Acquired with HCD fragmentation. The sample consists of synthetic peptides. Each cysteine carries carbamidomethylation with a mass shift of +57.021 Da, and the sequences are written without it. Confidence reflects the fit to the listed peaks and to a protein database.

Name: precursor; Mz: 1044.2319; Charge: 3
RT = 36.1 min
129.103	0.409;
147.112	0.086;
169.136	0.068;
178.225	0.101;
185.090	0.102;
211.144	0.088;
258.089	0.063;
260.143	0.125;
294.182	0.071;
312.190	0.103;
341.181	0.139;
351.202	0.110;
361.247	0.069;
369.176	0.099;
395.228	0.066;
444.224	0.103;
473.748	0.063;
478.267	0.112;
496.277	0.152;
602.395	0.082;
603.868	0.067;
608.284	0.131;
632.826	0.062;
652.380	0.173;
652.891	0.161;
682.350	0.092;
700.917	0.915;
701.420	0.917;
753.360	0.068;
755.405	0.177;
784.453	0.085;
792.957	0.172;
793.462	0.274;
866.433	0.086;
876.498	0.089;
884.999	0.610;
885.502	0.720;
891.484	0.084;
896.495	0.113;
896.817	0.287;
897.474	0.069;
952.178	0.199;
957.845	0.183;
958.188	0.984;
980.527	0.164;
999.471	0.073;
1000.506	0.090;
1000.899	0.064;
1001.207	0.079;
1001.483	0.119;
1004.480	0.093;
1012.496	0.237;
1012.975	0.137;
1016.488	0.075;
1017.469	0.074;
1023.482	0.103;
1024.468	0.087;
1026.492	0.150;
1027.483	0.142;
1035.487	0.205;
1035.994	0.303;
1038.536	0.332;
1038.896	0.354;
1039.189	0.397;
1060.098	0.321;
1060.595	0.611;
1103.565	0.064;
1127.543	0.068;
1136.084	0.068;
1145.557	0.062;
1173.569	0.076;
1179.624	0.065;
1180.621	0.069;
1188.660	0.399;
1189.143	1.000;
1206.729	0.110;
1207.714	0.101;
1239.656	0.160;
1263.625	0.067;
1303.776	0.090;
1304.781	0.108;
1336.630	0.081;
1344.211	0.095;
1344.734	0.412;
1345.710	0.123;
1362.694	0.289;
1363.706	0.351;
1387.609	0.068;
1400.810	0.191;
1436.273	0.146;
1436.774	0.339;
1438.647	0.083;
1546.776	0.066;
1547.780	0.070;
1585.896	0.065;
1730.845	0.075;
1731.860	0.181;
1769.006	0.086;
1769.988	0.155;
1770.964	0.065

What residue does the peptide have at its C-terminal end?
Lysine [K].

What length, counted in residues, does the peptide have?
It has 29 residues.

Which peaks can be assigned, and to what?
- 129.103: y1-H2O
- 147.112: y1
- 260.143: b2
- 294.182: int(PLT-H2O)
- 312.190: int(PLT)
- 341.181: int(GVPS)
- 351.202: int(PPGV)
- 361.247: y3
- 369.176: int(PSPS)
- 395.228: int(PSPL)
- 444.224: b4
- 496.277: int(PSPLT)
- 602.395: y5
- 603.868: y10++
- 608.284: int(PCPPGV)
- 652.380: y11++
- 700.917: y12++
- 701.420: y12++ 13C
- 755.405: b7
- 784.453: y14-NH3++
- 792.957: y14++
- 793.462: y14++ 13C
- 876.498: y16-NH3++
- 884.999: y16++
- 885.502: y16++ 13C
- 1012.496: b9
- 1038.536: p-NH3+++
- 1060.098: y20++
- 1060.595: y20++ 13C
- 1179.624: y22-H2O++
- 1188.660: y22++
- 1206.729: y10
- 1263.625: b12
- 1303.776: y11
- 1304.781: y11 13C
- 1344.211: y25++
- 1362.694: b13
- 1363.706: b13 13C
- 1400.810: y12
- 1436.273: b27++
- 1436.774: b27++ 13C
- 1546.776: b15
- 1547.780: b15 13C
- 1730.845: b17
- 1769.006: y16

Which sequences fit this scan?
MKPSPLTPCPPGVPSPSPPPHKLELQTLK
Confidence: almost certain, 99%
Other contenders: nothing close

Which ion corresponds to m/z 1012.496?
Peak m/z 1012.496 -> b9: the first 9 residues (MKPSPLTPC), charge 1+.

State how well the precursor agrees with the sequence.
m/z (calc) = 1044.2312; error = +0.6 ppm.

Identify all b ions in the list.
b2, b4, b7, b9, b12, b13, b15, b17 and b27.